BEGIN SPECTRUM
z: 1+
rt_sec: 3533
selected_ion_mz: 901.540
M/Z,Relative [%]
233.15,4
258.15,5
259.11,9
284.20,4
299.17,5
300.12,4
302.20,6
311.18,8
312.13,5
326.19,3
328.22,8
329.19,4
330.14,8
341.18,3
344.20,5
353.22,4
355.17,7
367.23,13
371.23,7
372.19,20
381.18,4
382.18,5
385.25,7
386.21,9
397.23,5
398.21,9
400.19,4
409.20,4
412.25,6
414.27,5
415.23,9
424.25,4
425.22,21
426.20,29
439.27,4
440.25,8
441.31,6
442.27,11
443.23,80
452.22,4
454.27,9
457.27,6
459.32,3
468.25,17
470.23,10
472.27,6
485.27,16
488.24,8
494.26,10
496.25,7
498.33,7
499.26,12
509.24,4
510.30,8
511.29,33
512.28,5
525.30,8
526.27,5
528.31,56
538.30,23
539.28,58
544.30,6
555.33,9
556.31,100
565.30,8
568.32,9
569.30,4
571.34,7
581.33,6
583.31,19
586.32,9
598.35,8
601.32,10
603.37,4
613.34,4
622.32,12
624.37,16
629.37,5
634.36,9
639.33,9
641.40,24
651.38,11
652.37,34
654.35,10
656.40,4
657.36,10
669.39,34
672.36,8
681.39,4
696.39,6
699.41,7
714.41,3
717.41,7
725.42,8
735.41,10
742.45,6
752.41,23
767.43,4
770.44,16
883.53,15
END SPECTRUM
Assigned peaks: 233.15 -> y2+; 459.32 -> y4+; 603.37 -> y6+; 717.41 -> y7+; 299.17 -> b3+; 386.21 -> b4+; 443.23 -> b5+; 556.31 -> b6+; 669.39 -> b7+; 770.44 -> b8+; 328.22 -> y3-H2O+; 441.31 -> y4-H2O+; 498.33 -> y5-H2O+; 699.41 -> y7-H2O+; 425.22 -> b5-H2O+; 426.20 -> b5-NH3+; 538.30 -> b6-H2O+; 539.28 -> b6-NH3+; 651.38 -> b7-H2O+; 652.37 -> b7-NH3+; 752.41 -> b8-H2O+; 415.23 -> a5+; 528.31 -> a6+; 641.40 -> a7+; 742.45 -> a8+; 883.53 -> prec-H2O+; 258.15 -> SGI internal; 259.11 -> NSG internal; 284.20 -> GIL internal; 371.23 -> SGIL internal; 372.19 -> LNSG internal; 385.25 -> GILT internal
Match: ALNSGILTI
Probability correct: 95%
Elemental formula: C40H72N10O13 | Matched intensity: 55% | Cleavages seen: 7 of 8 | Protein's organism: Homo sapiens | Precursor neutral mass: 900.533 Da

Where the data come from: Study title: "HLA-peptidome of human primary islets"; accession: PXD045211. organism=Homo sapiens. Sample details: material: pancreatic islets; clinical group: non-diabetic donor; treatment: none (untreated); extract: HLA class I-bound peptides (W6/32 immunoprecipitation). The analysis was done without digesting the sample with a protease. Measurements were performed with timsTOF SCP as the instrument.